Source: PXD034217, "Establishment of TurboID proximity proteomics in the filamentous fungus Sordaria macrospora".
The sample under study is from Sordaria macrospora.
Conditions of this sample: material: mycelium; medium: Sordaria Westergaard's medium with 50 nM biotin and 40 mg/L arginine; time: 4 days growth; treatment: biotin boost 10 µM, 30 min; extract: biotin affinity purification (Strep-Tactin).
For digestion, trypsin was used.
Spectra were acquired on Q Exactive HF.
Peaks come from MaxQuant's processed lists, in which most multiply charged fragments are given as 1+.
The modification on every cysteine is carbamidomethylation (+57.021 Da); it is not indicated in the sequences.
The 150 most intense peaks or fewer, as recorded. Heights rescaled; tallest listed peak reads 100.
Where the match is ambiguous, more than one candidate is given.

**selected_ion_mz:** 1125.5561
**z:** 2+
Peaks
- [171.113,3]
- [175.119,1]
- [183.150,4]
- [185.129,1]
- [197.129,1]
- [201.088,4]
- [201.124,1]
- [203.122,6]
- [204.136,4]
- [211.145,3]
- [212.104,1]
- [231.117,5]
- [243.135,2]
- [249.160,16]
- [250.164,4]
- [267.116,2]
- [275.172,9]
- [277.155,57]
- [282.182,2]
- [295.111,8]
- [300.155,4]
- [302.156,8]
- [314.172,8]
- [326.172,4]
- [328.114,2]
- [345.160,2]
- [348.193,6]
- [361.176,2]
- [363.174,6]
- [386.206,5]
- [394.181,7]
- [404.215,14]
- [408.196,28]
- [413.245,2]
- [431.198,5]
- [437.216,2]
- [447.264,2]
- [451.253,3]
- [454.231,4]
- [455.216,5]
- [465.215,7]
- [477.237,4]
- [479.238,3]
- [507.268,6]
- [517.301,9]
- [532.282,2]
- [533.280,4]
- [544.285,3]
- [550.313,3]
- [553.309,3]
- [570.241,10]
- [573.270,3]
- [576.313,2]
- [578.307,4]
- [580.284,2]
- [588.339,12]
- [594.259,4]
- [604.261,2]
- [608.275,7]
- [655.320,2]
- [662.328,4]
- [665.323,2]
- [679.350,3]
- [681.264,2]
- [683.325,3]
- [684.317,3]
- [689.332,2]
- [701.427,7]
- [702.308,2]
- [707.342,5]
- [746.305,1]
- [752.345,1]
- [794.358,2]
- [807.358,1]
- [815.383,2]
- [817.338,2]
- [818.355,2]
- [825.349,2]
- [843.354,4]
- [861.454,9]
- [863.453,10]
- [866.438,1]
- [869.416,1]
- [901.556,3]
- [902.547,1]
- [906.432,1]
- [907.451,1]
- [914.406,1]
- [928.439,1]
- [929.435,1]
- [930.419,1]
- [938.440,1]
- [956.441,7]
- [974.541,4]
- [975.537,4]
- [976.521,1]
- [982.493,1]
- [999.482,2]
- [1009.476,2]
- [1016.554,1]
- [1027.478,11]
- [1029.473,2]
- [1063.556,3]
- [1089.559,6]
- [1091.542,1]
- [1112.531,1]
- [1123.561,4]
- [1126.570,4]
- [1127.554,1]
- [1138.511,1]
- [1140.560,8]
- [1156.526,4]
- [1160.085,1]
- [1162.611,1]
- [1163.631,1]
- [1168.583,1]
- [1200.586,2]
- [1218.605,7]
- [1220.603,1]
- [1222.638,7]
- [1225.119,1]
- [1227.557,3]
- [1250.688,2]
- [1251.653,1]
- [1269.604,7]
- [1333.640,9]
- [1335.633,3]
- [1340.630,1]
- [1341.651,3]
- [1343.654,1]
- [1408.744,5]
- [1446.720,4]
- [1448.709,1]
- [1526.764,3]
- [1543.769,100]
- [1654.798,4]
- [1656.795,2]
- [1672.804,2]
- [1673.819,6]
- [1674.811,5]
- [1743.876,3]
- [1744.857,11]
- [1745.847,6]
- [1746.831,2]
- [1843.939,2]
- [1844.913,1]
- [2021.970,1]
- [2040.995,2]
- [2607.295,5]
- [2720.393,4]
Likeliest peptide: LYMVAEPLDEDLCLAIEAGK (confidence 99%)
Mods: only the fixed ones
Molecular formula: C99H160N22O33S2
Precursor mass error: +0.8 ppm
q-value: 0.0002
Species: Sordaria macrospora
Observed mass: 2249.098 Da
Fragment matches:
mz,ion
171.113,int. VA
183.150,int. PL-CO
185.129,int. LA
201.088,int. AE
203.122,int. MV-CO
204.136,y2
211.145,int. PL
231.117,int. MV
243.135,int. IE
249.160,a2
250.164,a2 isotope
267.116,int. YM-CO
275.172,y3
277.155,b2
295.111,int. YM
300.155,int. VAE
302.156,int. MVA
314.172,int. AIE
326.172,int. PLD
345.160,int. CLA
386.206,y4-H2O
394.181,int. YMV
404.215,y4
408.196,b3
431.198,int. MVAE
455.216,int. EPLD
465.215,int. YMVA
507.268,b4
517.301,y5
570.241,int. PLDED
578.307,b5
588.339,y6
679.350,a6
683.325,int. PLDEDL
689.332,b6-H2O
701.427,y7
707.342,b6
861.454,y8
974.541,y9
975.537,y9 isotope
1089.559,y10
1200.586,y11-H2O
1218.605,y11
1333.640,y12
1446.720,y13
1526.764,y14-NH3
1543.769,y14
1654.798,y15-H2O
1672.804,y15
1743.876,y16